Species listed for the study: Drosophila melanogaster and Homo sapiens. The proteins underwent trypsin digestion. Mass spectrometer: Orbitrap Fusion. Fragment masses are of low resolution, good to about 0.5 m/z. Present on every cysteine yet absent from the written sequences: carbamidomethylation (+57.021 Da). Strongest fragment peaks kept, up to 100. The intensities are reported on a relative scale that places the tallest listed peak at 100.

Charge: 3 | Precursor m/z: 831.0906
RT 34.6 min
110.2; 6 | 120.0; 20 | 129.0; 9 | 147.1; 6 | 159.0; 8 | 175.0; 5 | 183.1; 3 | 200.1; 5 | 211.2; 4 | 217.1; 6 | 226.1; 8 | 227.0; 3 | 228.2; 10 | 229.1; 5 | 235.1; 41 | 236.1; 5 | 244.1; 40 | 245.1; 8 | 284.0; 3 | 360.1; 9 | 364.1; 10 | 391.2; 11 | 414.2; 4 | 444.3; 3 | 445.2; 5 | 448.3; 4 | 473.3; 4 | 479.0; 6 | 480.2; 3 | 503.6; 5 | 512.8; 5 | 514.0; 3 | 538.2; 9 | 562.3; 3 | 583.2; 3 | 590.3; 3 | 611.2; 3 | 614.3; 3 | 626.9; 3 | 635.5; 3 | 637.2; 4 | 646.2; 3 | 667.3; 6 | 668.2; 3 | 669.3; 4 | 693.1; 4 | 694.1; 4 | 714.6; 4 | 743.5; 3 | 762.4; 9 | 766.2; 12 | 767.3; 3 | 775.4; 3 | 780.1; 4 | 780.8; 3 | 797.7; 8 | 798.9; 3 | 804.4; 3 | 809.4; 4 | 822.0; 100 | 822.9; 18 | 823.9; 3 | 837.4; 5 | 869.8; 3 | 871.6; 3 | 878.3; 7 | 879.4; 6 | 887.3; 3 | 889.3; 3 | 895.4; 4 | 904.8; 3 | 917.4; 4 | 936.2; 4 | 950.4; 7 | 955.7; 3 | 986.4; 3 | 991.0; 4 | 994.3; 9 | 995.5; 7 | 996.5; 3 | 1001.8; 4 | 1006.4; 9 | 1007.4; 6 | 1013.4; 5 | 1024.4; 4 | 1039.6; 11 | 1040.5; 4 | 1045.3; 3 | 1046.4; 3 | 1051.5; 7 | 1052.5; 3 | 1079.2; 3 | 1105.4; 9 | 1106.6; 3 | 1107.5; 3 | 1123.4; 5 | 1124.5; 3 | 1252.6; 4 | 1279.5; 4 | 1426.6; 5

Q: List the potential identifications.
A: INWPLEDKQEMIDIVETVYR (prob. 0.99)

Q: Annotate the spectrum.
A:
159.0: W immonium
175.0: y1
200.1: a2
228.2: b2
414.2: b3
538.2: y4
667.3: y5
668.2: y5 M+1
766.2: y6
767.3: y6 M+1
797.7: b13-H2O++
991.0: y16++
994.3: y8
995.5: y8 M+1
1039.6: y17++